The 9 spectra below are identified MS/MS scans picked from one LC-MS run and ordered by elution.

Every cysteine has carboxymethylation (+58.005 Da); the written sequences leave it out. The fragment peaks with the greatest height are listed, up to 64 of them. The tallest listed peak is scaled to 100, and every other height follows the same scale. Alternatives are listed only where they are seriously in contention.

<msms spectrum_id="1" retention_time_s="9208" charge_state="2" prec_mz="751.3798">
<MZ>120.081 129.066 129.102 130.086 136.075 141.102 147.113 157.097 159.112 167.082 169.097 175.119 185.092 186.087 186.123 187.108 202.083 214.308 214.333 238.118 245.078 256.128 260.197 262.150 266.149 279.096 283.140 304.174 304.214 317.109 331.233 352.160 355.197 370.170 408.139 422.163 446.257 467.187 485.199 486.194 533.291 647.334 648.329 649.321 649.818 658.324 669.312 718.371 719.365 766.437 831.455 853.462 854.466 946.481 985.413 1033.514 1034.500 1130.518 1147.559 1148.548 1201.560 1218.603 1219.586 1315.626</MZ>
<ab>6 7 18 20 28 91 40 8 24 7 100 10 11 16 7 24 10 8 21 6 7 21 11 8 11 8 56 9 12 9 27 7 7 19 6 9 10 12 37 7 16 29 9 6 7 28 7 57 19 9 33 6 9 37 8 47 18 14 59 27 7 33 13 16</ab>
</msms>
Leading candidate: VSPANSDLANSDALK
How sure: secure
Alternative assignments: none
Modifications: none | Explained intensity: 67% | Cleavages seen: 13 of 14 | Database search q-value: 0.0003 | Order taken from the database: V1-S2
Peaks accounted for:
147.113,y1
260.197,y2
331.233,y3
446.257,y4
533.291,y5
647.334,y6
718.371,y7
831.455,y8
946.481,y9
1033.514,y10
1147.559,y11
1218.603,y12
658.324,y13++
187.108,b2
355.197,b4
129.102,y1-H2O
130.086,y1-NH3
1201.560,y12-NH3
649.321,y13-H2O++
649.818,y13-NH3++
169.097,b2-H2O
266.149,b3-H2O
159.112,a2
157.097,int. SP-CO
167.082,int. SP-H2O
185.092,int. SP
186.087,int. AN
202.083,int. NS
238.118,int. SPA-H2O
256.128,int. SPA
283.140,int. PAN
317.109,int. NSD
370.170,int. SPAN
485.199,int. PANSD

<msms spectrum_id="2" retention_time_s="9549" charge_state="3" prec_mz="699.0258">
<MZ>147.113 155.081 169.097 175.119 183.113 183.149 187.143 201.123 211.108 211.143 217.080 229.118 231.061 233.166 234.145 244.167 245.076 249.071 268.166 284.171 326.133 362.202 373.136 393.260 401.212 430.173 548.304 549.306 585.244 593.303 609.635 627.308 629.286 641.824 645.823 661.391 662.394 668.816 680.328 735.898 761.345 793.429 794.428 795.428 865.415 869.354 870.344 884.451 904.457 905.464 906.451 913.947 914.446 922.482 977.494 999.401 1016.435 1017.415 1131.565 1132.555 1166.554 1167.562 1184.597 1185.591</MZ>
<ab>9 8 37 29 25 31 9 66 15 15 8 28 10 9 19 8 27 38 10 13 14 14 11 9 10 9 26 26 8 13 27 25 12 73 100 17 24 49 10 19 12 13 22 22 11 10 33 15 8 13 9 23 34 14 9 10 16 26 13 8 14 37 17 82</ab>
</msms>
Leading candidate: APVPPDEEKGPPGPVPEPER as its M+1 isotope
How sure: probable
Alternative assignments: none
Modifications: none | Explained intensity: 17% | Cleavages seen: 8 of 19 | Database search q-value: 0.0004 | Taxon: Callithrix jacchus | Order taken from the database: A1-P2, P5-K9, G10-P11, P12-V15, P16-E17, P18-E19
Peaks accounted for:
175.119,y1
401.212,y3
627.308,y5
977.494,y9
1131.565,y11
865.415,y16++
913.947,y17++
609.635,y17+++
169.097,b2
268.166,b3
914.446,y17++ isotope

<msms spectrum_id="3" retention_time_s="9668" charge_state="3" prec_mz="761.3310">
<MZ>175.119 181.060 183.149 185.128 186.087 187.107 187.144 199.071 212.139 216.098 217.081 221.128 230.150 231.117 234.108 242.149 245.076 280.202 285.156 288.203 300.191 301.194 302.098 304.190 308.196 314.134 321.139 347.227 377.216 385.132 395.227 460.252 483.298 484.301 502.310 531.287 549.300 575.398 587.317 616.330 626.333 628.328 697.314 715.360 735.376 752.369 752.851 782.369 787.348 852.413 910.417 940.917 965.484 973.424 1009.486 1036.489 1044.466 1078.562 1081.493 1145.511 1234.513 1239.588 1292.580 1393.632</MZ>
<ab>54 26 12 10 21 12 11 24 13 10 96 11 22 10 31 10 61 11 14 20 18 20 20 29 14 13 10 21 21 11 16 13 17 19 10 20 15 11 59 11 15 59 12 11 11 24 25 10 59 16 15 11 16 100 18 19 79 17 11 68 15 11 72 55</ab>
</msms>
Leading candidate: DEGTYTCALHHSGHSPPISSQ
How sure: probable
Alternative assignments: none
Modifications: only the fixed ones | Explained intensity: 22% | Cleavages seen: 7 of 20 | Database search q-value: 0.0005 | Taxon: Callithrix jacchus | Order taken from the database: D1-E2, T4-G13, P16-I18, S20-Q21
Peaks accounted for:
234.108,y2
321.139,y3
628.328,y6
715.360,y7
852.413,y8
245.076,b2
302.098,b3
216.098,y2-H2O
385.132,b4-H2O
217.081,a2
308.196,int. PPI
395.227,int. SPPI

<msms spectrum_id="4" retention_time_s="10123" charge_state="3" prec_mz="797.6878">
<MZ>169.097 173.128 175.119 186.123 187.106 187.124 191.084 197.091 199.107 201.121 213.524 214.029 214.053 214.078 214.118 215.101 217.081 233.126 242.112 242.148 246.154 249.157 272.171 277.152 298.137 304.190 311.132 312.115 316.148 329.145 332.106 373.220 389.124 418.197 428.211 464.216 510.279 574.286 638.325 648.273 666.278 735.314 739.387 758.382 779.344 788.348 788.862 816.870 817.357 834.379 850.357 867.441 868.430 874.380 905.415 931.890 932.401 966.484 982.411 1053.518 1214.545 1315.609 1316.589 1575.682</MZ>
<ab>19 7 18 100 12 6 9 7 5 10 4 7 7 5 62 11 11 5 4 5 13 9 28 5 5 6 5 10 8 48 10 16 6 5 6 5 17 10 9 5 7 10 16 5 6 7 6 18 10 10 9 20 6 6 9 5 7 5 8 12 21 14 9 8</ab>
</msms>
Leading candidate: NVDVTDDGPYTCSVQTQHTPR
How sure: secure
Alternative assignments: none
Modifications: only the fixed ones | Explained intensity: 69% | Cleavages seen: 15 of 20 | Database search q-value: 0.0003 | Order taken from the database: N1-V2, G8-Y10, C12-V14
Peaks accounted for:
175.119,y1
272.171,y2
373.220,y3
510.279,y4
638.325,y5
739.387,y6
867.441,y7
1214.545,y10
1315.609,y11
816.870,y14++
874.380,y15++
931.890,y16++
982.411,y17++
214.118,b2
329.145,b3
428.211,b4
779.344,y13-H2O++
197.091,b2-NH3
311.132,b3-H2O
312.115,b3-NH3
186.123,a2
169.097,int. SV-H2O
173.128,int. VT-CO
187.106,int. SV
199.107,int. TP
201.121,int. VT
215.101,int. VD
217.081,int. TD
298.137,int. DVT-H2O
316.148,int. DVT
332.106,int. TDD

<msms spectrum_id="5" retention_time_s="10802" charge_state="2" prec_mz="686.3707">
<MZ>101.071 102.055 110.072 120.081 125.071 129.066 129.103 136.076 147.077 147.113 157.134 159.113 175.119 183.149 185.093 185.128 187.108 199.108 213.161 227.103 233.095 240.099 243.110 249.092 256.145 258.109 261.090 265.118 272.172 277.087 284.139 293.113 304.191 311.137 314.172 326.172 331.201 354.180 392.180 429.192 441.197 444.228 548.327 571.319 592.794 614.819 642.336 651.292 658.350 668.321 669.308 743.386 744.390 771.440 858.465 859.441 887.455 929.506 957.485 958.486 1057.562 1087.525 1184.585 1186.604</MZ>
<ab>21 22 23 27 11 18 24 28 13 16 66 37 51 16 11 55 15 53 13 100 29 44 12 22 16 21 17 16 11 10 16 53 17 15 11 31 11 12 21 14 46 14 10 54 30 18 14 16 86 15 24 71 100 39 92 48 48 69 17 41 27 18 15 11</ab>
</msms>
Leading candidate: ALEQASLSPLGER as its M+1 isotope
How sure: secure
Alternative assignments: none
Modifications: none | Explained intensity: 31% | Cleavages seen: 8 of 12 | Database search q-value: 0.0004 | Taxon: Callithrix jacchus | Order taken from the database: A1-L2, P9-E12
Peaks accounted for:
175.119,y1
571.319,y5
658.350,y6
771.440,y7
858.465,y8
929.506,y9
1057.562,y10
1186.604,y11
185.128,b2
314.172,b3
157.134,a2
101.071,imm. Q
102.055,imm. E

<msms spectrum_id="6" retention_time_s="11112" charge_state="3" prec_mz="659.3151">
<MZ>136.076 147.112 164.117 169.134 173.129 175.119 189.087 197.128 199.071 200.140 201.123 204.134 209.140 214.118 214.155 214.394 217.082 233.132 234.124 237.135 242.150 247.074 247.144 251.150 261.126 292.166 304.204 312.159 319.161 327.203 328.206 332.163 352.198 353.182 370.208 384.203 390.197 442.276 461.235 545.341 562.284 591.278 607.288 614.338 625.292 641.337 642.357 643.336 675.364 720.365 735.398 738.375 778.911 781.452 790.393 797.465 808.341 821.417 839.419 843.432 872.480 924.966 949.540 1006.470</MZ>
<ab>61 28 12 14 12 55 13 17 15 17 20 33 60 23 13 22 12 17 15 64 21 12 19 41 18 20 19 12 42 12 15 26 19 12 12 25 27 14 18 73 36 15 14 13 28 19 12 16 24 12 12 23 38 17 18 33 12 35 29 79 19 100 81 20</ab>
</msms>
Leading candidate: LHTTGDLTMDTDLTAAN(deam)GK
How sure: secure
Alternative assignments: none
Modifications: deamidation on N17 | Explained intensity: 27% | Cleavages seen: 14 of 18 | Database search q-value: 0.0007 | Order taken from the database: L1-H2, T4-D6, D10-T11
Peaks accounted for:
147.112,y1
204.134,y2
319.161,y3
390.197,y4
461.235,y5
562.284,y6
675.364,y7
790.393,y8
1006.470,y10
251.150,b2
352.198,b3
625.292,b6
738.375,b7
839.419,b8
607.288,b6-H2O
720.365,b7-H2O
821.417,b8-H2O

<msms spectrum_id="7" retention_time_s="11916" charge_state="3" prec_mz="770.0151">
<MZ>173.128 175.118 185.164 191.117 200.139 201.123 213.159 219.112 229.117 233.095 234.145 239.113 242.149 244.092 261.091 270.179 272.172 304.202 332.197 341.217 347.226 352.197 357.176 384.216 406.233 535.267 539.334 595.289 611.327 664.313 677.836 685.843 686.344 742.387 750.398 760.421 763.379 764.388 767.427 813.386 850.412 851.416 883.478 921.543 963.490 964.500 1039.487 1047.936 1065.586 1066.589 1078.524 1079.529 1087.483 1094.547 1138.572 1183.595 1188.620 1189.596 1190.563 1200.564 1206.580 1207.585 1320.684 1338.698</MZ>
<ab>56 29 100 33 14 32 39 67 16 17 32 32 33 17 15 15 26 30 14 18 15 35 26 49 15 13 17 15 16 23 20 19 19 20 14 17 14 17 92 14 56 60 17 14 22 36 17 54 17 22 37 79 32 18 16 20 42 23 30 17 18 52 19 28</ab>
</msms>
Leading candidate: LVCCCQLYEVPDPNRPQR as its M+1 isotope
How sure: probable
Alternative assignments: none
Modifications: only the fixed ones | Explained intensity: 25% | Cleavages seen: 5 of 17 | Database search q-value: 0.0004 | Order taken from the database: L1-V2, C3-Q6, Y8-D12, P13-Q17
Peaks accounted for:
175.118,y1
767.427,y6
384.216,y6++
685.843,y11++
742.387,y12++
1047.936,y16++
213.159,b2
750.398,y6-NH3
1189.596,y10-H2O
185.164,a2
686.344,y11++ isotope

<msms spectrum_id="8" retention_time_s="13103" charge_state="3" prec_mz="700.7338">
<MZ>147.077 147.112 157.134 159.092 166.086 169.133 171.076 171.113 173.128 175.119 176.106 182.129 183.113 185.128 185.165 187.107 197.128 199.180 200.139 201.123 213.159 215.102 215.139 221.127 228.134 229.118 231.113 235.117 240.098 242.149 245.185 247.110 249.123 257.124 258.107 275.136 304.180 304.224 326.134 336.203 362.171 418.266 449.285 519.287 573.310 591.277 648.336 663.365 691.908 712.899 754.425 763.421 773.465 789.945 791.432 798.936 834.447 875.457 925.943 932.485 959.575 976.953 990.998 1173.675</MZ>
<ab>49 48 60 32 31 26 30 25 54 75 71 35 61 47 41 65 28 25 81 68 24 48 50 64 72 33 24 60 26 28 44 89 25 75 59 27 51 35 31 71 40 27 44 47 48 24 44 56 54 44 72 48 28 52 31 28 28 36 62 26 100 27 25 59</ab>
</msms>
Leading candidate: VVHLLNDQHLGVVTAATSLI
How sure: probable
Alternative assignments: none
Modifications: none | Explained intensity: 18% | Cleavages seen: 9 of 19 | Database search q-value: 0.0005 | Order taken from the database: V1-H3, L5-D7, Q8-V12, T17-S18
Peaks accounted for:
245.185,y2
336.203,b3
449.285,b4
791.432,b7
663.365,b12++
712.899,b13++
763.421,b14++
798.936,b15++
834.447,b16++
754.425,b14-H2O++
789.945,b15-H2O++

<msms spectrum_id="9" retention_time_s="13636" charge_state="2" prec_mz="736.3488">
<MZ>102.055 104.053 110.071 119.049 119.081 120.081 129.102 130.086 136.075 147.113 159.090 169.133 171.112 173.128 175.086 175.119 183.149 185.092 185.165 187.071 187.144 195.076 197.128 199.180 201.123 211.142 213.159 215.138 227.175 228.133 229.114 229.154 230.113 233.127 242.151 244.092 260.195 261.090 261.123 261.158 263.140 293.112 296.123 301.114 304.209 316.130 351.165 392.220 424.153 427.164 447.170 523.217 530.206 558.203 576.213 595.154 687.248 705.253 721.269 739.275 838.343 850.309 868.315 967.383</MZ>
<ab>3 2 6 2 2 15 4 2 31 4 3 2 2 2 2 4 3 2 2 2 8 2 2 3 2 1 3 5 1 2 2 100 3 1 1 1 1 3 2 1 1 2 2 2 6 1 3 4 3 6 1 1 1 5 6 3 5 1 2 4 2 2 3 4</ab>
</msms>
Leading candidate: EPSMMEYVLYPL
How sure: secure
Alternative assignments: none
Modifications: none | Explained intensity: 65% | Cleavages seen: 6 of 11 | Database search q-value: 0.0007 | Order taken from the database: E1-M5, P11-L12
Peaks accounted for:
229.154,y2
392.220,y3
576.213,b5
705.253,b6
868.315,b7
967.383,b8
211.142,y2-H2O
296.123,b3-H2O
427.164,b4-H2O
558.203,b5-H2O
687.248,b6-H2O
850.309,b7-H2O
102.055,a1
185.092,int. PS
185.165,int. VL-CO
213.159,int. VL
233.127,int. YP-CO
261.090,int. ME
261.123,int. YP
263.140,int. YV
293.112,int. EY
316.130,int. PSM
424.153,int. MEY
447.170,int. PSMM
523.217,int. MEYV
739.275,int. PSMMEY
104.053,imm. M
136.075,imm. Y

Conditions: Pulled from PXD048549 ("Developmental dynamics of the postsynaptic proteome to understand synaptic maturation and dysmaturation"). Organisms in this study: Callithrix jacchus and Mus musculus. Postsynaptic density purified by differential and sucrose gradient centrifugation; reduction, carboxymethylation, desalting, trypsin digestion; nano-LC C18 250 min gradient on Q Exactive HF-X, positive mode, top-10 data-dependent acquisition, label-free quantification. Recorded for this sample: health: normal; time: adult; extract: postsynaptic density fraction. For digestion, trypsin was used. MS2 spectra: HCD, acquired on Q Exactive HF-X.